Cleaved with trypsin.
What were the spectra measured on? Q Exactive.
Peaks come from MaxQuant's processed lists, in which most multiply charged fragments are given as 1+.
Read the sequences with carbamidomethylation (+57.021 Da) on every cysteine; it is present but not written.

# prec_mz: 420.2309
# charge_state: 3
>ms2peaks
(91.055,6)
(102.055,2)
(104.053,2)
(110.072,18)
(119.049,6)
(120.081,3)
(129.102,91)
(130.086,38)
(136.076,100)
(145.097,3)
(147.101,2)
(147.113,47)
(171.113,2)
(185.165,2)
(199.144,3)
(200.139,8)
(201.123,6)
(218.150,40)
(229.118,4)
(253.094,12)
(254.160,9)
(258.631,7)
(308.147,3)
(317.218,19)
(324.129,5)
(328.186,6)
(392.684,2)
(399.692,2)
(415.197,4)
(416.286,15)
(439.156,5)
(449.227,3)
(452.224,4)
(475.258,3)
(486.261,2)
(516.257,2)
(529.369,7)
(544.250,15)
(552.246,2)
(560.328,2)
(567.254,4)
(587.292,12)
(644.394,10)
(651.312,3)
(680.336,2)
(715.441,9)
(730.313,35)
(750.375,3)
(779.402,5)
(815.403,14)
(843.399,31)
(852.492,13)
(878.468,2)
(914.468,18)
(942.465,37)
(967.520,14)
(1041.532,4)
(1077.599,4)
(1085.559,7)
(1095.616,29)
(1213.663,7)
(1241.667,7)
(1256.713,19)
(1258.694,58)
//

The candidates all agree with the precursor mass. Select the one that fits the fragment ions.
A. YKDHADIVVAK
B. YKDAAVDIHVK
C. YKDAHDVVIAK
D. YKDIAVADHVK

Option A: YKDHADIVVAK.

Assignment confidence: almost certain
Fragment matches: 136.076 -> immonium Y; 129.102 -> y1-H2O+; 147.113 -> y1+; 218.150 -> y2+; 130.086 -> y1-NH3+; 942.465 -> b8+; 730.313 -> b6+; 843.399 -> b7+; 1095.616 -> y10+; 317.218 -> y3+; 110.072 -> immonium H; 914.468 -> a8+; 544.250 -> b4+; 416.286 -> y4+; 815.403 -> a7+; 967.520 -> y9+; 852.492 -> y8+; 253.094 -> internal DH; 644.394 -> y6+; 200.139 -> y2-H2O+; 529.369 -> y5+; 328.186 -> internal DIV; 201.123 -> y2-NH3+; 324.129 -> internal DHA; 439.156 -> internal DHAD; 229.118 -> internal DI; 452.224 -> internal KDHA; 1041.532 -> b9+; 1077.599 -> y10-H2O+; 475.258 -> y9-H2O++; 308.147 -> b5++; 199.144 -> internal VV; 516.257 -> a4+; 171.113 -> internal VA